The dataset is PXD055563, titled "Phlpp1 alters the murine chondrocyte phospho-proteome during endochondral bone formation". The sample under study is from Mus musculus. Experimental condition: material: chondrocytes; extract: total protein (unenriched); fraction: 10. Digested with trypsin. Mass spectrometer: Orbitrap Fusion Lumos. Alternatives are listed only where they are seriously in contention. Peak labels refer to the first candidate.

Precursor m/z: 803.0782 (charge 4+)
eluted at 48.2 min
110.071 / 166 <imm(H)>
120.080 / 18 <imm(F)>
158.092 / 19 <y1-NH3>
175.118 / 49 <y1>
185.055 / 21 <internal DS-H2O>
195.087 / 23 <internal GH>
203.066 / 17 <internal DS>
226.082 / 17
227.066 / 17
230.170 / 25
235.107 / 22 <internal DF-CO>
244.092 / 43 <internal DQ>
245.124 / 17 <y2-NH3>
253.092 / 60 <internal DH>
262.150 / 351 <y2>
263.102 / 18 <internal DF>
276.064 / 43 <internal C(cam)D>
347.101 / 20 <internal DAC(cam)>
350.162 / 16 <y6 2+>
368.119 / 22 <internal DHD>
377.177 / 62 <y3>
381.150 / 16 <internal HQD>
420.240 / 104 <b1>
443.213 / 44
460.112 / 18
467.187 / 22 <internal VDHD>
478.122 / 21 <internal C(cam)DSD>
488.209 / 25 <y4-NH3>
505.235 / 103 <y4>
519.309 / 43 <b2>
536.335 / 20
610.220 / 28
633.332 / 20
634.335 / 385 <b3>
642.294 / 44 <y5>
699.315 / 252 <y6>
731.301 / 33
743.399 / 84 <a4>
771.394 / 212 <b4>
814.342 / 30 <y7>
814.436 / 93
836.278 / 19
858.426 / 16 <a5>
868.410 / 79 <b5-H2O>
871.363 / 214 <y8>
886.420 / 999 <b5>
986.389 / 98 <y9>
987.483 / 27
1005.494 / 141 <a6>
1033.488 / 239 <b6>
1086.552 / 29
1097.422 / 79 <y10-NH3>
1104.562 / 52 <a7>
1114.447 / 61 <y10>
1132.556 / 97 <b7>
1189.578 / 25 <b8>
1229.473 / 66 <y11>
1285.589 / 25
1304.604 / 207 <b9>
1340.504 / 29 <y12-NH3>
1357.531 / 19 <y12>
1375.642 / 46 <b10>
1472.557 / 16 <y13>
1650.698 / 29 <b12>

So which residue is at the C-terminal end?
R = arginine.

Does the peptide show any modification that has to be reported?
Yep: a TMTpro tag on the N-terminus and carbamidomethylation on C11.

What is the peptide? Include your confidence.
1. (tmtpro)-DVDHDFVGDAC(cam)DSDQDQDGDGHQDSR (high)

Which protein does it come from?
Cartilage oligomeric matrix protein (Comp, Q9R0G6), residues 418 to 443 (other genes whose proteins hold it: 1).

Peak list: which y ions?
y1, y2, y3, y4, y5, y6, y7, y8, y9, y10, y11, y12 and y13.

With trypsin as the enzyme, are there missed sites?
Zero.

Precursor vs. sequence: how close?
Using the theoretical m/z of 803.0781, one obtains an error of +0.1 ppm.